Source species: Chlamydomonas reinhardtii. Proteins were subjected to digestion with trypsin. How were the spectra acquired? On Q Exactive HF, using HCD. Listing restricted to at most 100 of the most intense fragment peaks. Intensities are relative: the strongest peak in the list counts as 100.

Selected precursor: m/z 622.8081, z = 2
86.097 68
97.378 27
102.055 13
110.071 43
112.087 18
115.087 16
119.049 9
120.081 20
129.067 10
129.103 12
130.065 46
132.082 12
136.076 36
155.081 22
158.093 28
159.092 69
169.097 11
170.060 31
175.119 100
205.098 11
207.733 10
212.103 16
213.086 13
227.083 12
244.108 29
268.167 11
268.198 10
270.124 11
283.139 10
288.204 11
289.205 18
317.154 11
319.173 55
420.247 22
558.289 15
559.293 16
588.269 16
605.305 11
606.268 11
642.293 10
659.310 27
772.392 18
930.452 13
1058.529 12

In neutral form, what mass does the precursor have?
The neutral mass is 1243.602 Da, from (m/z − 1.00728) × 2.

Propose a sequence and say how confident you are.
WGAGTLAGPDGSR (confident)

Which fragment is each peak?
175.12 y1
319.17 y3
588.27 y6
659.31 y7
772.39 y8
930.45 y10
1058.53 y12
244.11 b2
158.09 y1-NH3
642.29 y7-NH3
129.07 int GA
155.08 int GP
213.09 int PD
86.10 L/I immonium
112.09 R-NH3 immonium
159.09 W immonium

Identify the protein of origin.
NAD(P)H dehydrogenase (quinone) (CHLRE_10g456000v5, A8I0H0), residues 241 to 253; number of other genes with the same peptide: 2.

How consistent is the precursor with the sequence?
Calculated m/z 622.8046 implies an error of +5.7 ppm.

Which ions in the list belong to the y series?
y1, y3, y6, y7, y8, y10 and y12.

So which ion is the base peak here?
The ion y1 accounts for m/z 175.119: the last residue (R), charge 1+.